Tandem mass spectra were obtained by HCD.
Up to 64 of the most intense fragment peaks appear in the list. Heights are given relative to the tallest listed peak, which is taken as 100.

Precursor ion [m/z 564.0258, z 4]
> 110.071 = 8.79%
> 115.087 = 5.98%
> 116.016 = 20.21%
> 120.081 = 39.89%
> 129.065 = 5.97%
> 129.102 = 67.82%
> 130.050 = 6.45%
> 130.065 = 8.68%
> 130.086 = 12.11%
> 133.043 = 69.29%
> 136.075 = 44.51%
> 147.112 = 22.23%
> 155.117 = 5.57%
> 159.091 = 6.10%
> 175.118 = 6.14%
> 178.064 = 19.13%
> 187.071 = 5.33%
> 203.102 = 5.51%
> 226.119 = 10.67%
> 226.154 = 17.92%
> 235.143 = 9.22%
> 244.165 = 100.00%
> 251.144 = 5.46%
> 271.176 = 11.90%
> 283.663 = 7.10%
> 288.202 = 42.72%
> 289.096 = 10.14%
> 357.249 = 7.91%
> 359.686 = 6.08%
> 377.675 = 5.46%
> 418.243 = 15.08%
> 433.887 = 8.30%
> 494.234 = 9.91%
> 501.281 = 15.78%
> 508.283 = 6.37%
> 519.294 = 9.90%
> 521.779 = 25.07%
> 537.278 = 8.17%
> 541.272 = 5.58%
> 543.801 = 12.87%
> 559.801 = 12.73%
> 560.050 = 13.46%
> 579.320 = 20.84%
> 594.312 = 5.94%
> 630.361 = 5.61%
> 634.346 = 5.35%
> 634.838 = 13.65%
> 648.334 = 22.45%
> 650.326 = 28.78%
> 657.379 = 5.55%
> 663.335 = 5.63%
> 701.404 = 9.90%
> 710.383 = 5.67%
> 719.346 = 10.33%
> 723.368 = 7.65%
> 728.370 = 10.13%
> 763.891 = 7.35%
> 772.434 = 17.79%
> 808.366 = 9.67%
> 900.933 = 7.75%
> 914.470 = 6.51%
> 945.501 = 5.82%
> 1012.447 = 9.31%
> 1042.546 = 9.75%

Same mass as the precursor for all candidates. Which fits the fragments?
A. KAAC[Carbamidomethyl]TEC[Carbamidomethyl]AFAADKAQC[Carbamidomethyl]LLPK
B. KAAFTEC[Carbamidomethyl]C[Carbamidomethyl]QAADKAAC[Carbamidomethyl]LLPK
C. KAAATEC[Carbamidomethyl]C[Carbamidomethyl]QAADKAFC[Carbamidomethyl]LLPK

KAAFTEC[Carbamidomethyl]C[Carbamidomethyl]QAADKAAC[Carbamidomethyl]LLPK, candidate B. How many b and y ions does each candidate match? 5 for A, 15 for B and 5 for C.

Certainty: 0.99
Peak assignments:
* 147.112 = y(1)
* 244.165 = y(2)
* 357.249 = y(3)
* 630.361 = y(5)
* 701.404 = y(6)
* 772.434 = y(7)
* 508.283 = y(9)^2
* 543.801 = y(10)^2
* 579.320 = y(11)^2
* 723.368 = y(13)^2
* 271.176 = b(3)
* 418.243 = b(4)
* 519.294 = b(5)
* 648.334 = b(6)
* 808.366 = b(7)
* 129.102 = y(1)-H2O
* 130.086 = y(1)-NH3
* 226.154 = y(2)-H2O
* 634.346 = y(12)-H2O^2
* 634.838 = y(12)-NH3^2
* 501.281 = b(5)-H2O
* 251.144 = b(5)-H2O^2
* 120.081 = immonium F
* 133.043 = immonium C(cam)